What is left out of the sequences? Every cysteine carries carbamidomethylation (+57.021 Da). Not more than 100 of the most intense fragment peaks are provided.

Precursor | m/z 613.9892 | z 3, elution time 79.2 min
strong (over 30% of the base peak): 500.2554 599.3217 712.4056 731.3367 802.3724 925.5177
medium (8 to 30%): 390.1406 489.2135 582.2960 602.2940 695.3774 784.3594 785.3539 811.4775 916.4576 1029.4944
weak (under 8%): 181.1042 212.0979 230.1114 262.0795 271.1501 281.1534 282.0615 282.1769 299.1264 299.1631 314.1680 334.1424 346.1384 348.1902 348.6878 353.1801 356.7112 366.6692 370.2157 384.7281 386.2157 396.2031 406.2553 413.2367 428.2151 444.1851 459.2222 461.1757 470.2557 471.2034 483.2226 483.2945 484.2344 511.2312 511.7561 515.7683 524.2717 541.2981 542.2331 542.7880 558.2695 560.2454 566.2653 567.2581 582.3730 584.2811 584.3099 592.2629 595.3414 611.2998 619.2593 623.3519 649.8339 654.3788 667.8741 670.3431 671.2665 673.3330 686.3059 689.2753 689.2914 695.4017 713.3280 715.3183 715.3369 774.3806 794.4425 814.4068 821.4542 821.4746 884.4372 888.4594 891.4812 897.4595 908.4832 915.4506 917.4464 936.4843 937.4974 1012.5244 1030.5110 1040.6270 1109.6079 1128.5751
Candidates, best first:
- TCQVLEALNVLVNRPN (confidence 0.99)
Mods: only the fixed ones
Calculated mass: 1838.9673 Da
Matched intensity: 75%
Cleavages seen: 12 of 15
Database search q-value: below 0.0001
From protein: Ubiquitin/ISG15-conjugating enzyme E2 L6 (UBE2L6, O14933)
Protein's organism: Homo sapiens
Interpreted peaks: 230.1114 [y2]; 271.1501 [int(NR)]; 314.1680 [int(LEA)]; 348.1902 [y6-NH3(2+)]; 356.7112 [y6(2+)]; 370.2157 [int(VNR)]; 386.2157 [y3]; 390.1406 [b3]; 413.2367 [int(VLEA)]; 428.2151 [int(EALN)]; 470.2557 [int(QVLE)]; 471.2034 [b4-H2O]; 483.2226 [y4-NH3]; 489.2135 [b4]; 500.2554 [y4]; 582.2960 [y5-NH3]; 584.2811 [b5-H2O]; 599.3217 [y5]; 602.2940 [b5]; 667.8741 [y12-NH3(2+)]; 695.3774 [y6-NH3]; 712.4056 [y6]; 713.3280 [b6-H2O]; 731.3367 [b6]; 774.3806 [a7]; 784.3594 [b7-H2O]; 785.3539 [b7-NH3]; 794.4425 [y7-NH3]; 802.3724 [b7]; 811.4775 [y7]; 897.4595 [b8-H2O]; 908.4832 [y8-NH3]; 915.4506 [b8]; 916.4576 [b8 M+1]; 925.5177 [y8]; 1029.4944 [b9]; 1128.5751 [b10]

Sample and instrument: Taxon: Homo sapiens. Recorded for this sample: material: esophagogastric junction tissue. Peptides were generated by digestion with trypsin. Mass spectrometer: autoflex.